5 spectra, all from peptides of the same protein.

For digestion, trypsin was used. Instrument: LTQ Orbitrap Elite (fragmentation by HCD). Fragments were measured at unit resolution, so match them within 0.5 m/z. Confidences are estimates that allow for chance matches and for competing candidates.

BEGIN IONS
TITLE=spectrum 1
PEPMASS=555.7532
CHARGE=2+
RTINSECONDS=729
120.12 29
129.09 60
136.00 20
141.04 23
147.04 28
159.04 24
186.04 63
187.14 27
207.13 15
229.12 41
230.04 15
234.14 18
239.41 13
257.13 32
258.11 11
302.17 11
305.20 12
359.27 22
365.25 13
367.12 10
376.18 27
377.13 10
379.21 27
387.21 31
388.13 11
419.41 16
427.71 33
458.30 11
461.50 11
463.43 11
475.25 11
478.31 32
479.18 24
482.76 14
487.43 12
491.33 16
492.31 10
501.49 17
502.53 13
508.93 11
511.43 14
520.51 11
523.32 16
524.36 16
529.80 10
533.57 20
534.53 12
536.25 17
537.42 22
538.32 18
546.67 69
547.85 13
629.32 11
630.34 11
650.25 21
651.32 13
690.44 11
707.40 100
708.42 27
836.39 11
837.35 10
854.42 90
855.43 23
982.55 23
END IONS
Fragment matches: 147.04 is y1 +K, 234.14 is y2 +S, 365.25 is y3 +M, 536.25 is y5 +GN, 650.25 is y6 +N, 707.40 is y7 +G, 854.42 is y8 +F, 427.71 is y8 2+, 463.43 is y9 2+ +A, 982.55 is y10 +G, 520.51 is y11 2+ +G, 129.09 is b2 +AG, 186.04 is b3 +G, 257.13 is b4 +A, 836.39 is y8-H2O, 229.12 is a4, 376.18 is a5, 546.67 is precursor-H2O 2+, 120.12 is imm(F), 708.42 is y7 isotope, 855.43 is y8 isotope
Assignment: AGGAFGNGNMSK
Assignment confidence: 99%

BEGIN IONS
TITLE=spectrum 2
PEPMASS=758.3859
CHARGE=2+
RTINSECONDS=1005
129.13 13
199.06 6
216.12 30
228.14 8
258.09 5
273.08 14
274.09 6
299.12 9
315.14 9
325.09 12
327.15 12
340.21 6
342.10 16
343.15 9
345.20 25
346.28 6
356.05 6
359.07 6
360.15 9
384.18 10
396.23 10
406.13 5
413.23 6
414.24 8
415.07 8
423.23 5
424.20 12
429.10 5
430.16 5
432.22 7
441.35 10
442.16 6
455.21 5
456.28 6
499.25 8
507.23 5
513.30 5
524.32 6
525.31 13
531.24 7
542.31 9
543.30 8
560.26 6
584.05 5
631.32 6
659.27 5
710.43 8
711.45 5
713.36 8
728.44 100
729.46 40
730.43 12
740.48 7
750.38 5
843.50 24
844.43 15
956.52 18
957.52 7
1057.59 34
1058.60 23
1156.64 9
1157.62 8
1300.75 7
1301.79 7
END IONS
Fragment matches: 345.20 is y3 +PTK, 631.32 is y6 +GTQ, 728.44 is y7 +P, 843.50 is y8 +D, 956.52 is y9 +I, 1057.59 is y10 +T, 1156.64 is y11 +V, 1300.75 is y13 +GS, 216.12 is b2 +TN, 273.08 is b3 +G, 360.15 is b4 +S, 560.26 is b6 +VT, 129.13 is y1-H2O, 327.15 is y3-H2O, 455.21 is y4-H2O, 456.28 is y4-NH3, 710.43 is y7-H2O, 413.23 is y8-H2O 2+, 199.06 is b2-NH3, 342.10 is b4-H2O, 441.35 is b5-H2O, 542.31 is b6-H2O, 729.46 is y7 isotope, 844.43 is y8 isotope, 957.52 is y9 isotope, 1058.60 is y10 isotope, 1157.62 is y11 isotope, 1301.79 is y13 isotope
Assignment: TNGSVTIDPGTQPTK
Assignment confidence: 99%

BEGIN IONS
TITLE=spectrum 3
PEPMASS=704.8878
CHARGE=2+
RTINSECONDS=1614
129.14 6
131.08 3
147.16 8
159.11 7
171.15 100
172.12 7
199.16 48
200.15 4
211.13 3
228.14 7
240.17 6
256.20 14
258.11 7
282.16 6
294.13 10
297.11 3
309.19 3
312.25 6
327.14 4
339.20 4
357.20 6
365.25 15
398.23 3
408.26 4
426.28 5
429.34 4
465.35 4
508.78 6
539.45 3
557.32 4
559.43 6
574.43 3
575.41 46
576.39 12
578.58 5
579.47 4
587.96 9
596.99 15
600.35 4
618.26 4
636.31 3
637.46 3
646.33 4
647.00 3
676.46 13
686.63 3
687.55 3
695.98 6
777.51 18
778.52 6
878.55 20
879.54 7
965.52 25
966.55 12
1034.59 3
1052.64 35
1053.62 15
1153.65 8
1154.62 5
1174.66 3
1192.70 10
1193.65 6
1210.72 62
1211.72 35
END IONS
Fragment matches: 147.16 is y1 +K, 294.13 is y2 +F, 365.25 is y3 +A, 575.41 is y5 +PI, 676.46 is y6 +T, 777.51 is y7 +T, 878.55 is y8 +T, 965.52 is y9 +S, 1052.64 is y10 +S, 1153.65 is y11 +T, 1210.72 is y12 +G, 199.16 is b2 +VV, 256.20 is b3 +G, 357.20 is b4 +T, 129.14 is y1-H2O, 557.32 is y5-H2O, 1034.59 is y10-H2O, 1192.70 is y12-H2O, 596.99 is y12-H2O 2+, 339.20 is b4-H2O, 426.28 is b5-H2O, 171.15 is a2, 228.14 is a3, 695.98 is precursor-H2O 2+, 576.39 is y5 isotope, 778.52 is y7 isotope, 879.54 is y8 isotope, 966.55 is y9 isotope, 1053.62 is y10 isotope, 1154.62 is y11 isotope, 1211.72 is y12 isotope
Assignment: VVGTSSTTTPIAFK
Assignment confidence: 99%

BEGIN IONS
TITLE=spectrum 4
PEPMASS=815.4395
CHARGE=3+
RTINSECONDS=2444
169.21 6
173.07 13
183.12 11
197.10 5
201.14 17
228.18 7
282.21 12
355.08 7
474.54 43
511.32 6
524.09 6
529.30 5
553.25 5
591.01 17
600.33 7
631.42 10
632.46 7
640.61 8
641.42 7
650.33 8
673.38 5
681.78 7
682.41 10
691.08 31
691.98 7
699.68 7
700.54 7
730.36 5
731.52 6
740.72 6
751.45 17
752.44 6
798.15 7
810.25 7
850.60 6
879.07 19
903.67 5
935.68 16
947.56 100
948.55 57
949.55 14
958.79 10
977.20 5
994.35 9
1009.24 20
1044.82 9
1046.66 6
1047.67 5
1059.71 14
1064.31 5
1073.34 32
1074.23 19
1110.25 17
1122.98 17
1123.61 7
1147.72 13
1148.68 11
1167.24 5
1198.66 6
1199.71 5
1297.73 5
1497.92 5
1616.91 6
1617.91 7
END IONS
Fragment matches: 650.33 is y6, 751.45 is y7 +T, 850.60 is y8 +V, 947.56 is y9 +P, 474.54 is y9 2+, 1046.66 is y10 +V, 524.09 is y10 2+, 1147.72 is y11 +T, 1616.91 is y16, 958.79 is y19 2+ +NGK, 994.35 is y20 2+ +A, 1044.82 is y21 2+ +T, 1073.34 is y22 2+ +G, 1122.98 is y23 2+ +V, 201.14 is b2 +VT, 529.30 is b6, 700.54 is b8 +NG, 1198.66 is b13, 1297.73 is b14 +V, 1497.92 is b16 +TV, 798.15 is b17 2+ +P, 183.12 is b2-H2O, 282.21 is b3-H2O, 511.32 is b6-H2O, 682.41 is b8-H2O, 591.01 is b13-H2O 2+, 640.61 is b14-H2O 2+, 173.07 is a2, 691.08 is b15-H2O 2+ or y21-H2O 3+, 752.44 is y7 isotope, 948.55 is y9 isotope, 1148.68 is y11 isotope, 1199.71 is b13 isotope, 1617.91 is y16 isotope
Assignment: VTVGTANGKPGDTVTVPVTFADVAK
Assignment confidence: 99%

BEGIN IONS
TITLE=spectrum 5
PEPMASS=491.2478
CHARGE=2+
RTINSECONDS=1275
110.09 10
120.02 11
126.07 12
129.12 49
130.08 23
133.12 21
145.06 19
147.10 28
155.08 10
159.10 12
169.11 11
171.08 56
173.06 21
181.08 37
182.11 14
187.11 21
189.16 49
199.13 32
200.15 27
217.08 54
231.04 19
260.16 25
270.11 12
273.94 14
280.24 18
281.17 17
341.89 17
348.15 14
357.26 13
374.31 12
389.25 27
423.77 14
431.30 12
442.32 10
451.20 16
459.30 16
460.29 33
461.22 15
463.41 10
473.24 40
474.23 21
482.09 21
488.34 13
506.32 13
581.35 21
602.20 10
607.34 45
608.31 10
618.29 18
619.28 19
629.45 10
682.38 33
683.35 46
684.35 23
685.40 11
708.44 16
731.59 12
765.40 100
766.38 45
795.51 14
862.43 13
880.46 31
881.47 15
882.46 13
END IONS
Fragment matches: 147.10 is y1 +K, 260.16 is y2 +I, 389.25 is y3 +E, 460.29 is y4 +A, 607.34 is y5 +F, 708.44 is y6 +T, 765.40 is y7 +G, 880.46 is y8 +D, 217.08 is b2 +TD, 129.12 is y1-H2O, 862.43 is y8-H2O, 199.13 is b2-H2O, 189.16 is a2, 482.09 is precursor-H2O 2+, 120.02 is imm(F), 608.31 is y5 isotope, 766.38 is y7 isotope, 881.47 is y8 isotope
Assignment: TDGTFAEIK
Assignment confidence: 99%

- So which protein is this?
  Cellulosome anchoring protein cohesin region (Ccel_0728, B8I7V0, Ruminiclostridium cellulolyticum).